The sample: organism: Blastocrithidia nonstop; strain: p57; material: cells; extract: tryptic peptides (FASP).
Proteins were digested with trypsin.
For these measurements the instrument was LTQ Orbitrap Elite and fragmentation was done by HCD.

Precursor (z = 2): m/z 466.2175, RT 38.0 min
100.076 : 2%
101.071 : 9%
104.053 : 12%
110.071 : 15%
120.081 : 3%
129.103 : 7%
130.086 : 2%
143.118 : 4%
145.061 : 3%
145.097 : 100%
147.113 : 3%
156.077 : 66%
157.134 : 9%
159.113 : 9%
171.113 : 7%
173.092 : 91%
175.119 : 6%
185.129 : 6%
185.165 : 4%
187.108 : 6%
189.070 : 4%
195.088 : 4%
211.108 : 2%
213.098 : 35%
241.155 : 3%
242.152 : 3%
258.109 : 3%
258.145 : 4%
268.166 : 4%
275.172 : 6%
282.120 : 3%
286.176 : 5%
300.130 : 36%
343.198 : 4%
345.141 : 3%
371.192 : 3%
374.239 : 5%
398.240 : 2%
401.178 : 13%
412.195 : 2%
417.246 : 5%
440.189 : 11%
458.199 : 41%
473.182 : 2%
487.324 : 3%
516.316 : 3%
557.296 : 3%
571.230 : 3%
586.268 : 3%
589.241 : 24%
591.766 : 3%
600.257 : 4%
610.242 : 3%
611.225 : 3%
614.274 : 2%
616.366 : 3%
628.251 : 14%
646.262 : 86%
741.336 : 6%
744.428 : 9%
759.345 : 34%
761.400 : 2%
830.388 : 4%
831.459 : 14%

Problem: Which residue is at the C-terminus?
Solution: H (histidine).

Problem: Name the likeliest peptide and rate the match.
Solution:
1) TALGMGTSGH [confident, 99%]

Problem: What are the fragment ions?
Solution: 104.053: imm(M), 110.071: imm(H), 143.118: int(LG-28), 145.061: int(SG), 145.097: a2, 156.077: y1, 157.134: int(AL-28), 171.113: int(LG), 173.092: b2, 185.129: int(AL), 189.070: int(GM), 195.088: y2-18, 213.098: y2, 242.152: int(ALG), 268.166: b3-18, 282.120: y3-18, 286.176: b3, 300.130: y3, 343.198: b4, 401.178: y4, 440.189: y5-18, 458.199: y5, 571.230: y6-18, 589.241: y6, 628.251: y7-18, 646.262: y7, 741.336: y8-18, 759.345: y8, 830.388: y9

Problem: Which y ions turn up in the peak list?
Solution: y1, y2, y3, y4, y5, y6, y7, y8 and y9.

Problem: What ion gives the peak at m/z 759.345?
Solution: m/z 759.345 = y8; the last 8 residues (LGMGTSGH), charge 1+.

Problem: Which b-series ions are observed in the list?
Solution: b2, b3 and b4.